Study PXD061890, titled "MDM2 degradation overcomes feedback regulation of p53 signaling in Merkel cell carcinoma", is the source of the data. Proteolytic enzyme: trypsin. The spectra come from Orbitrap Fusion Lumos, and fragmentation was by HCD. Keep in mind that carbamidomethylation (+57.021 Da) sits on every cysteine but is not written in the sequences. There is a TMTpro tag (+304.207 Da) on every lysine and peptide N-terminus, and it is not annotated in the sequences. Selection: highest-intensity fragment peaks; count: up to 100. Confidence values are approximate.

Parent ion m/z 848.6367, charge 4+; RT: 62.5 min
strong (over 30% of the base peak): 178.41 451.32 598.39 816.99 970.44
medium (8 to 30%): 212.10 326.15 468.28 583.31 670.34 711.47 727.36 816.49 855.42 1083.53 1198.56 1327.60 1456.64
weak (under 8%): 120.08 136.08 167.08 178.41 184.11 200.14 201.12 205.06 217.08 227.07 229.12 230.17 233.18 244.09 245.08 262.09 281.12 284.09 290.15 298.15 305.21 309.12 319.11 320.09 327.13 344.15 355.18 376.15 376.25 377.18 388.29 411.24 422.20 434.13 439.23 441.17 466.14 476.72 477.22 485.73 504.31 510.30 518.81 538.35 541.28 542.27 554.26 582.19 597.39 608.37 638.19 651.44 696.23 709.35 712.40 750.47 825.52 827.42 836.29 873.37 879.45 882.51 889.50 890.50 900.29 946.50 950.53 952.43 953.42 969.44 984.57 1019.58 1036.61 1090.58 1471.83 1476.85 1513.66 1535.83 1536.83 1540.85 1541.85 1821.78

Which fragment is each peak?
{"451.32": "y1 +K", "598.39": "y2 +F", "711.47": "y3 +I", "825.52": "y4 +N", "1036.61": "y6 +PN", "518.81": "y6++", "468.28": "b1 +Y", "583.31": "b2 +D", "670.34": "b3 +S", "727.36": "b4 +G", "855.42": "b5 +Q", "970.44": "b6 +D", "1083.53": "b7 +L", "1198.56": "b8 +D", "1327.60": "b9 +E", "1456.64": "b10 +E", "1513.66": "b11 +G", "1019.58": "y6-NH3", "510.30": "y6-NH3++", "709.35": "b4-H2O", "952.43": "b6-H2O", "953.42": "b6-NH3", "827.42": "a5", "184.11": "PN-CO internal", "201.12": "DL-CO internal", "205.06": "GM(+15.99) internal", "212.10": "PN internal", "217.08": "DE-CO internal", "227.07": "DE-H2O internal", "229.12": "DL internal", "244.09": "QD internal", "245.08": "DE internal", "262.09": "M(+15.99)N internal", "319.11": "GM(+15.99)N internal", "320.09": "M(+15.99)GD internal", "326.15": "PNN internal", "327.13": "DPN internal", "344.15": "DLD internal", "434.13": "NM(+15.99)GD internal", "439.23": "PNNI internal", "441.17": "DPNN internal", "466.14": "GM(+15.99)NM(+15.99) internal", "120.08": "immonium F", "136.08": "immonium Y", "305.21": "whole tag"}

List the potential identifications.
YDSGQDLDEEGM(+15.99)NM(+15.99)GDFDPNNIFK, probability 0.99
Likely interfering peptide: M(+15.99)FLSFPTTK [z=2] - b3 712.40, y4 750.47, b5 946.50, y6 984.57